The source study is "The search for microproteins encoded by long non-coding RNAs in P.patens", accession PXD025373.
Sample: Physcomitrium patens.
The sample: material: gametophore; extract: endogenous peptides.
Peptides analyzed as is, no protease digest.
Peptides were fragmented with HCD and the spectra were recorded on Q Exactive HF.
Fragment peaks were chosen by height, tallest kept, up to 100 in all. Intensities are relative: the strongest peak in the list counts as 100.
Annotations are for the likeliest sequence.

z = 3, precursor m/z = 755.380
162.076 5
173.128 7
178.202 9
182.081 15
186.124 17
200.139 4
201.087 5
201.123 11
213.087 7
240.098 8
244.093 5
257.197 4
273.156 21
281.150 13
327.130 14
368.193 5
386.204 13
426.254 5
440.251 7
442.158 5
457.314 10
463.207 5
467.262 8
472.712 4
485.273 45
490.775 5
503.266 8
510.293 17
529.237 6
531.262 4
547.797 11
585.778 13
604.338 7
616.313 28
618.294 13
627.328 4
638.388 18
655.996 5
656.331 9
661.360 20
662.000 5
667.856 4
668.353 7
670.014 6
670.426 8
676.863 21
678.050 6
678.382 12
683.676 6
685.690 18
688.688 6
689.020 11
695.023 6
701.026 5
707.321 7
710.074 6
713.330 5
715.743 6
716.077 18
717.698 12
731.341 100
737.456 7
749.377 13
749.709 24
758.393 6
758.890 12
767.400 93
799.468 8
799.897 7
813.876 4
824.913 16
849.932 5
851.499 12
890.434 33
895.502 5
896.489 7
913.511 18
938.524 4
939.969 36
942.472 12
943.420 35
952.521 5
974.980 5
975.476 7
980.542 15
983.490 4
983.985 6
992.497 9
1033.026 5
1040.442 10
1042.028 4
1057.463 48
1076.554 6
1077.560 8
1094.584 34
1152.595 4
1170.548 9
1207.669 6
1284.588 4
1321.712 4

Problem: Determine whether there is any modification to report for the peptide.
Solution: Yes, report acetylation on the N-terminus.

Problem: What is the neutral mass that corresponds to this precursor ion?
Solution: The m/z less the proton mass (1.00728), all multiplied by 3, is 2263.118 Da.

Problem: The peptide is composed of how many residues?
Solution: 20 amino acid residues.

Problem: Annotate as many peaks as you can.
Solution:
182.081,y1
281.150,y2
510.293,y4
638.388,y5
737.456,y6
851.499,y7
426.254,y7++
980.542,y8
490.775,y8++
1094.584,y9
547.797,y9++
1207.669,y10
604.338,y10++
1321.712,y11
661.360,y11++
767.400,y13++
824.913,y14++
890.434,y15++
939.969,y16++
688.688,y18+++
717.698,y19+++
201.087,b2
386.204,b4
485.273,b5
616.313,b6
731.341,b7
943.420,b9
1057.463,b10
529.237,b10++
1170.548,b11
585.778,b11++
1284.588,b12
707.321,b13++
813.876,b15++
992.497,b18++
1042.028,b19++
1077.560,y9-NH3
758.393,y13-H2O++
758.890,y13-NH3++
240.098,b3-H2O
368.193,b4-H2O
467.262,b5-H2O
713.330,b7-H2O
463.207,b9-H2O++
1040.442,b10-NH3
983.490,b18-H2O++
983.985,b18-NH3++
1033.026,b19-H2O++
749.377,precursor-H2O+++
749.709,precursor-NH3+++
173.128,internal TV-CO
186.124,internal GK
201.123,internal TV
213.087,internal DP
244.093,internal NE
257.197,internal KK
273.156,internal SGK
327.130,internal PDN
442.158,internal DPDN
457.314,internal VKKT
689.020,y18+++ iso1

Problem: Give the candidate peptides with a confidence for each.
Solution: (+42.01)-ASGKVMDPDNLNENVKKTVY [confident]